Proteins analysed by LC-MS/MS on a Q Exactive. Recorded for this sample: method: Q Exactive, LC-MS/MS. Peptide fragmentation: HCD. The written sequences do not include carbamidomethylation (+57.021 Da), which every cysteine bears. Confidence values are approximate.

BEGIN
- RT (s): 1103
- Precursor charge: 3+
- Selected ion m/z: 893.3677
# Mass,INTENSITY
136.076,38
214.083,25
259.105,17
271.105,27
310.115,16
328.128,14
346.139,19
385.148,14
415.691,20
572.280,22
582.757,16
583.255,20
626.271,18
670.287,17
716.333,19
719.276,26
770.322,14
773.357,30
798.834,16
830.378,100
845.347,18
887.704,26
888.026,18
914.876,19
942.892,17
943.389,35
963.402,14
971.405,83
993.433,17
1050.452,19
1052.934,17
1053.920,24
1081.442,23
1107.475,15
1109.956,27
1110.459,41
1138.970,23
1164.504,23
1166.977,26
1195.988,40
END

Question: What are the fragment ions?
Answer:
572.280: y6
716.333: y8 +GS
773.357: y9 +G
830.378: y10 +G
415.691: y10²⁺
993.433: y11 +Y
1050.452: y12 +G
1107.475: y13 +G
1164.504: y14 +G
582.757: y14²⁺
626.271: y15²⁺ +S
770.322: y19²⁺
798.834: y20²⁺ +G
942.892: y24²⁺
971.405: y25²⁺ +G
1052.934: y26²⁺ +Y
1081.442: y27²⁺ +G
1109.956: y28²⁺ +G
1166.977: y30²⁺ +GG
845.347: y33³⁺ +SGG
346.139: b5
214.083: b3-H2O
271.105: b4-H2O
328.128: b5-H2O
385.148: b6-H2O
719.276: b10-H2O
259.105: internal SGGG
136.076: imm Y
583.255: y14²⁺ 13C
943.389: y24²⁺ 13C
1110.459: y28²⁺ 13C

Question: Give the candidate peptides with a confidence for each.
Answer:
1) GSSGGGGGGYGGGSSGGGSSSGGGYGGGSSSGGHK | 0.99